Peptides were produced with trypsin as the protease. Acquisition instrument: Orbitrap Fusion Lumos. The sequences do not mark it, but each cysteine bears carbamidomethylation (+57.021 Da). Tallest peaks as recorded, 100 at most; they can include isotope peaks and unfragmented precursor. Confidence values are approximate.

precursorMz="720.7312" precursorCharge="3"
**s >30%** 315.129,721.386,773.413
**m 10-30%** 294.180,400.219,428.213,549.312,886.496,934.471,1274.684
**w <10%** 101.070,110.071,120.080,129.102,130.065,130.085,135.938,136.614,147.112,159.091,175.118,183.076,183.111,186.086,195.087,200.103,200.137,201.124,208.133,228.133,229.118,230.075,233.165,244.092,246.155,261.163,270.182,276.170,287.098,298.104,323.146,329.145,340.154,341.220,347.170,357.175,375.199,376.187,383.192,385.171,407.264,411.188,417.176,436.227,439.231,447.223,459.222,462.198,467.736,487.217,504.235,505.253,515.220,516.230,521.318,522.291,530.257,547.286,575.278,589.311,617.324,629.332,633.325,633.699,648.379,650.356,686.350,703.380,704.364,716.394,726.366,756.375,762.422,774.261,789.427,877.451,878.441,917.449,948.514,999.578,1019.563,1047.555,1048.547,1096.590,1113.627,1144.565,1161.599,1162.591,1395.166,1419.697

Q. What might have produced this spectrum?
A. HGQLIVNDGINLLGVLEEAR
P(correct): 0.99

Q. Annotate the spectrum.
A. {"773.413": "y7", "886.496": "y8", "934.471": "b9", "1274.684": "b12", "549.312": "b5", "648.379": "b6", "1113.627": "y10", "617.324": "y5", "1161.599": "b11", "999.578": "y9", "504.235": "y4", "246.155": "y2", "1047.555": "b10", "716.394": "y6", "436.227": "b4", "200.137": "int. IN-CO", "228.133": "int. IN", "175.118": "y1", "917.449": "b9-NH3", "877.451": "b8", "521.318": "a5", "375.199": "y3", "762.422": "b7", "323.146": "b3", "110.071": "H immonium", "230.075": "int. ND", "287.098": "int. NDG", "467.736": "b9²⁺", "439.231": "b8²⁺", "195.087": "b2", "1019.563": "a10", "629.332": "b12-NH3²⁺", "459.222": "b9-NH3²⁺", "487.217": "y4-NH3", "1144.565": "b11-NH3", "270.182": "int. LGV", "1096.590": "y10-NH3", "341.220": "int. INL", "329.145": "int. VND", "186.086": "int. GQ", "101.070": "Q immonium"}

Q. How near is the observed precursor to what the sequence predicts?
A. Against the calculated m/z of 720.7306, the error is +0.9 ppm.

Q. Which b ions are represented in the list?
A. b2, b3, b4, b5, b6, b7, b8, b9, b10, b11 and b12.

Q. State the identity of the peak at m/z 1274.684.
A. The peak at m/z 1274.684 is the ion b12, which here means the first 12 residues (HGQLIVNDGINL), charge 1+.